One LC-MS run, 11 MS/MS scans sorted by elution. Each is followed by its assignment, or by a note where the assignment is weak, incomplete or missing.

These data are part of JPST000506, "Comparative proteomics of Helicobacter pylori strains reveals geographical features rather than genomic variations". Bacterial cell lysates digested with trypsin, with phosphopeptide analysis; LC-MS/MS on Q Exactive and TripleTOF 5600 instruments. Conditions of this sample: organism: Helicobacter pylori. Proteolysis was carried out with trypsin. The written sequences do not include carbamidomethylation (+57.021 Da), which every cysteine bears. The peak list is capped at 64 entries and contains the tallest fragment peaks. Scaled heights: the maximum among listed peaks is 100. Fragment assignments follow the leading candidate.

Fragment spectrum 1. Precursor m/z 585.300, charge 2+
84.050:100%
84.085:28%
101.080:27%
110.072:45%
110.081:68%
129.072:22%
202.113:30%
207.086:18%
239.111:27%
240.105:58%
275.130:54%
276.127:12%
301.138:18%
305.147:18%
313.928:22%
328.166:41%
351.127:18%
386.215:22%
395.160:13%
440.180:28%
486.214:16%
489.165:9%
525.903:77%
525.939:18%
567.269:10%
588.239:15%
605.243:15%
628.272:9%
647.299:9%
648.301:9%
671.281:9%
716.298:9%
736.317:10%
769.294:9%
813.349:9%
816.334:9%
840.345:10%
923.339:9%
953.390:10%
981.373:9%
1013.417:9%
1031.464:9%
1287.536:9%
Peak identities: none made
Putative peptide: unassigned
Neutral mass: 1168.585 Da

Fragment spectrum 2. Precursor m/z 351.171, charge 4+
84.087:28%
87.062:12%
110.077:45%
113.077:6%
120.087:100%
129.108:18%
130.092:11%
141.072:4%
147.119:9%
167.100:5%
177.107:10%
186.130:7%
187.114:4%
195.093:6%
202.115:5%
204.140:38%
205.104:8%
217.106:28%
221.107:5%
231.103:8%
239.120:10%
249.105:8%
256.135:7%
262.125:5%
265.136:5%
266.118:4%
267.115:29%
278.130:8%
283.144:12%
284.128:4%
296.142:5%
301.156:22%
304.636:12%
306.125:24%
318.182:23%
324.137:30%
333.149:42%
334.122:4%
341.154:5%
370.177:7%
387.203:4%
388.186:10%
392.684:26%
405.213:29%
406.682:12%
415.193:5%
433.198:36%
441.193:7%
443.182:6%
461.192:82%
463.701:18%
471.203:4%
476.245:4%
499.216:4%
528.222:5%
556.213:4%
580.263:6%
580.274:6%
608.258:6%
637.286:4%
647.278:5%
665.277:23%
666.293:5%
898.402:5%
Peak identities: y3+ +NGK at 318.182 | y4+ +S at 405.213 | y5+ +A at 476.245 | b2+ +HE at 267.115 | b4+ +GH at 461.192 | b4++ at 231.103 | b5+ +F at 608.258 | b5++ at 304.636 | b6+ +G at 665.277 | b6++ at 333.149 | b7++ +F at 406.682 | b8++ +N at 463.701 | b9++ +A at 499.216 | y3-NH3+ at 301.156 | y4-H2O+ at 387.203 | y4-NH3+ at 388.186 | b3-H2O+ at 306.125 | b4-H2O+ at 443.182 | b6-H2O+ at 647.278 | b6-H2O++ at 324.137 | a2+ at 239.120 | a3+ at 296.142 | a4+ at 433.198 | a5+ at 580.263 | a6+ at 637.286 | int(EGHF) at 471.203
Putative peptide: HEGHFGFNASNGK (99%)
Backbone bonds with an ion: 8 of 12
Neutral mass: 1400.655 Da

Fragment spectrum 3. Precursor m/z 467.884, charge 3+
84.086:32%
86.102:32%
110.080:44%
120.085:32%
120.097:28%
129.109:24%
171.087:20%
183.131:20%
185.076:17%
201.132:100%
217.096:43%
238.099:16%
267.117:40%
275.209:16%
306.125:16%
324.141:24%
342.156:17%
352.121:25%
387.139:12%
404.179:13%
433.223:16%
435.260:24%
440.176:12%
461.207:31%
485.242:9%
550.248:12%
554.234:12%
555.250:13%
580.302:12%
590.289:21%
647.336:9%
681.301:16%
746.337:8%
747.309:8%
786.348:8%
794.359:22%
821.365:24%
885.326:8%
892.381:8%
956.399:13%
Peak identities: none made
Putative peptide: unknown
Neutral mass: 1400.630 Da

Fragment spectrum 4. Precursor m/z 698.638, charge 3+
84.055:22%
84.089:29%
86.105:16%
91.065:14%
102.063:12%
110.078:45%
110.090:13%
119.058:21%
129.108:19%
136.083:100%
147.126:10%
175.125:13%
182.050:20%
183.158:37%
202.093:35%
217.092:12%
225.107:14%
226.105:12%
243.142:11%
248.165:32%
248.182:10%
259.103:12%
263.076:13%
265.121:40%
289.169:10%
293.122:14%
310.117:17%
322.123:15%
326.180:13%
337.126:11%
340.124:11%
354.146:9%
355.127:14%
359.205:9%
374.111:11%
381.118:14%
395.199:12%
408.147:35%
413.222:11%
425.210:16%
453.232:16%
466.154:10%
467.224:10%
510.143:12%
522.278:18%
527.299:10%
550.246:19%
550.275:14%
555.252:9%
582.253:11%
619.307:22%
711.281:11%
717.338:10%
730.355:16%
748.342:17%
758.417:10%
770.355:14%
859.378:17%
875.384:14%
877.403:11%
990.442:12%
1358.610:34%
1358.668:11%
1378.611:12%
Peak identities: y2+ +TK at 248.165 | y5+ +NQE at 619.307 | y6+ +E at 748.342 | y7+ +E at 877.403 | y13++ at 770.355 | b3+ +YED at 408.147 | y6-H2O+ at 730.355 | y7-H2O+ at 859.378 | a2+ at 265.121
Putative peptide: YEDM[+15.9949]PIDSHLEENQETK (90%)
Backbone bonds with an ion: 6 of 16
Neutral mass: 2092.892 Da

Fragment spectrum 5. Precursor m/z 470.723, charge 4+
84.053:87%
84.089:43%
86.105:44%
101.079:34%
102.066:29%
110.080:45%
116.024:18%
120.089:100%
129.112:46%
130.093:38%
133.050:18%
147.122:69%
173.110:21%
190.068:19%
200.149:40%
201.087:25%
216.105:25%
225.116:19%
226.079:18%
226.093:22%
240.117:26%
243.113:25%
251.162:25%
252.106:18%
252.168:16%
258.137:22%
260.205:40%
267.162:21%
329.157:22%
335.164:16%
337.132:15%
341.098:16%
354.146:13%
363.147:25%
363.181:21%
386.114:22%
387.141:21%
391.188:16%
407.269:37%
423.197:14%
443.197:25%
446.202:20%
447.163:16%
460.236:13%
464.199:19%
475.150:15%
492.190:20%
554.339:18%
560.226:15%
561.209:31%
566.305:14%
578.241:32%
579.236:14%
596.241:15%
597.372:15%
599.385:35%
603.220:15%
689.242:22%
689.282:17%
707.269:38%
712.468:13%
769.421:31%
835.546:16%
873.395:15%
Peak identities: y3+ +FIK at 407.269 | y4+ +F at 554.339 | y6+ +SQ at 769.421 | b2+ +AE at 201.087 | b4+ +QN at 443.197 | b5+ +C at 603.220
Putative peptide: AEQNCQENHSQFFIK (90%)
Backbone bonds with an ion: 6 of 14
Neutral mass: 1878.863 Da

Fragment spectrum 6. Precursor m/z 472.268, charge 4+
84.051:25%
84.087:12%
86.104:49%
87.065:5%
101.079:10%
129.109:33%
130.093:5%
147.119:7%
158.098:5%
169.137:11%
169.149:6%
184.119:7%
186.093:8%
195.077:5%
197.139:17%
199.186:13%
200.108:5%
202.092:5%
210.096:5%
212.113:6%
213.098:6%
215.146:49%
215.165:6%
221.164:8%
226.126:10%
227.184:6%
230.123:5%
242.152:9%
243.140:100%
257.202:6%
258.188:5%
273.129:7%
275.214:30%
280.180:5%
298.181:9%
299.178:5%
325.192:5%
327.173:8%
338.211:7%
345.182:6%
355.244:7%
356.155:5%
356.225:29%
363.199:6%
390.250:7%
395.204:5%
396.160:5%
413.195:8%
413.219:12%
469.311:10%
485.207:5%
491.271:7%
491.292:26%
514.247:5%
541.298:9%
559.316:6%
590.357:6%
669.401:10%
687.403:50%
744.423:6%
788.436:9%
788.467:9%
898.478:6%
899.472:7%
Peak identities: y2+ +KK at 275.214 | y4+ +TD at 491.292 | y5+ +V at 590.357 | y7+ +TP at 788.467 | b2+ +IE at 243.140 | b3+ +I at 356.225 | b4+ +I at 469.311 | y2-H2O+ at 257.202 | y2-NH3+ at 258.188 | y6-H2O+ at 669.401 | b3-H2O+ at 338.211 | a2+ at 215.146
Putative peptide: IEIIQTSNAQTPVTDKK (45%); or IEILQTSNAQTPVTDKK (45%)
Neutral mass: 1885.043 Da

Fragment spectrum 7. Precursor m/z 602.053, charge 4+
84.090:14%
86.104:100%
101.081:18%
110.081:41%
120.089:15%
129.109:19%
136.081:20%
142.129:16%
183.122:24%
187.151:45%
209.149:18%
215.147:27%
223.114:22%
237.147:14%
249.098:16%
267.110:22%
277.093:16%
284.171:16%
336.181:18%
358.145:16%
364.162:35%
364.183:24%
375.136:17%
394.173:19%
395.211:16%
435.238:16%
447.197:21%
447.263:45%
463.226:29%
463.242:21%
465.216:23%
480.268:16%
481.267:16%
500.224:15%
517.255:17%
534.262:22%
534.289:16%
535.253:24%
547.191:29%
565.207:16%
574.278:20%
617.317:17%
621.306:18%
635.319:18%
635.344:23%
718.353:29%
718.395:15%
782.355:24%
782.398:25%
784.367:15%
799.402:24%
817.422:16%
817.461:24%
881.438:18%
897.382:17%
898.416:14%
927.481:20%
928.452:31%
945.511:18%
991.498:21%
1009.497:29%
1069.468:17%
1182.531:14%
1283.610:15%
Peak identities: y4+ at 447.263 | y5+ +S at 534.289 | y6+ +T at 635.344 | y8+ +VM[+15.9949] at 881.438 | y9+ +Q at 1009.497 | b12+ at 1283.610 | y5-NH3+ at 517.255 | y6-H2O+ at 617.317 | y9-H2O+ at 991.498 | b8-H2O+ at 817.422
Putative peptide: ITPEHVASYNNGIQVM[+15.9949]TSTQAK (90%)
Backbone bonds with an ion: 6 of 21
Neutral mass: 2404.183 Da

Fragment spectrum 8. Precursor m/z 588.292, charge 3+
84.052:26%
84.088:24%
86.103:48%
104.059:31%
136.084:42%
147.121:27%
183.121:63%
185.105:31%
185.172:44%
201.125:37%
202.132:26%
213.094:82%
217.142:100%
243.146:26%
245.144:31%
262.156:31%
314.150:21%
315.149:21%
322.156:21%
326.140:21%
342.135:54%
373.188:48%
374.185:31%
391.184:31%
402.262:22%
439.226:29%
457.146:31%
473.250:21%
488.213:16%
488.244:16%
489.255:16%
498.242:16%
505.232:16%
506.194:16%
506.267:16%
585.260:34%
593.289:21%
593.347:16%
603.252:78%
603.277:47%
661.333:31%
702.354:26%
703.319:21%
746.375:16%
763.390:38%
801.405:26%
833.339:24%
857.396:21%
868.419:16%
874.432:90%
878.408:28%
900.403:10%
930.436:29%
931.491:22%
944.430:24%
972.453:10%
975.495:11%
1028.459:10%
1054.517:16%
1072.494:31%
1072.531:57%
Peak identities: none made
Putative peptide: none found
Neutral mass: 1761.854 Da

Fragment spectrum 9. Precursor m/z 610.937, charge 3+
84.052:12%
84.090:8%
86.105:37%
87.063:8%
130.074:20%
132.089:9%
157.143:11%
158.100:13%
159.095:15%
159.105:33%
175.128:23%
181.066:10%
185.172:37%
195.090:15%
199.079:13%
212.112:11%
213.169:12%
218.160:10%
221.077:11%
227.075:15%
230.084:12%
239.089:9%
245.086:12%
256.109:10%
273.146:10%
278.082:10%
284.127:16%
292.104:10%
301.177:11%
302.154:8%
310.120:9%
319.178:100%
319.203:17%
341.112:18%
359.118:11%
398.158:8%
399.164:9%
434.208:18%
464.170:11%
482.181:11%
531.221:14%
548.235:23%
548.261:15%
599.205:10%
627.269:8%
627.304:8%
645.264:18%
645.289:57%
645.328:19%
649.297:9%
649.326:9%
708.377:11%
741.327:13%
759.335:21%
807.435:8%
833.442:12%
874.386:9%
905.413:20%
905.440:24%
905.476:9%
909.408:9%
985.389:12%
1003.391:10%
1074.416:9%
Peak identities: none made
Putative peptide: unknown
Neutral mass: 1829.789 Da

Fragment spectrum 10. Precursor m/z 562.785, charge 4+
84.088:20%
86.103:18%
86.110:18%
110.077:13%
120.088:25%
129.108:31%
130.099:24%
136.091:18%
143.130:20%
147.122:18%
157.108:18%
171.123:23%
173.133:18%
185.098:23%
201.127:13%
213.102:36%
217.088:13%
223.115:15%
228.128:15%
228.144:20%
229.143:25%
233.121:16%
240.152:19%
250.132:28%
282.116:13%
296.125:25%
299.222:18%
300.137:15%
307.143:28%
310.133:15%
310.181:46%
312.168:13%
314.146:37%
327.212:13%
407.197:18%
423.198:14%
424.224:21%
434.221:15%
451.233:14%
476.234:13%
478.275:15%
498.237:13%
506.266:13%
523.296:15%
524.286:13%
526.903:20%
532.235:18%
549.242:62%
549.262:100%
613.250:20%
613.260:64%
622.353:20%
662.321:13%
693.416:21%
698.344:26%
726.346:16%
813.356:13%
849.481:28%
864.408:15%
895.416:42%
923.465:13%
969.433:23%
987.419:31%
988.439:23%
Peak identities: y2+ +YK at 310.181 | y3+ +N at 424.224 | y4+ +V at 523.296 | y5+ +V at 622.353 | y8+ +GVA at 849.481 | b5+ at 613.250 | b6+ +I at 726.346 | b7+ +S at 813.356 | b9+ +SS at 987.419 | y3-NH3+ at 407.197 | y4-NH3+ at 506.266 | b3-H2O+ at 423.198 | b9-H2O+ at 969.433 | a6+ at 698.344
Putative peptide: M[+15.9949]RHGDISSSPDTVGVAVVNYK (90%)
Backbone bonds with an ion: 9 of 20
Neutral mass: 2247.111 Da

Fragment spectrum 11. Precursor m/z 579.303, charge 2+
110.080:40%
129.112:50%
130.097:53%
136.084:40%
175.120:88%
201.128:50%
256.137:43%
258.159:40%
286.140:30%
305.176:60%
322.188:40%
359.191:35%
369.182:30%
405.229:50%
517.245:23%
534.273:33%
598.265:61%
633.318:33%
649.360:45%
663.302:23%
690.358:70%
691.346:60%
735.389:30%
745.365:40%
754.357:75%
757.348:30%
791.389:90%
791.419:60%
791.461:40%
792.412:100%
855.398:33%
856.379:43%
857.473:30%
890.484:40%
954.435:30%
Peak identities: none made
Putative peptide: none found
Neutral mass: 1156.591 Da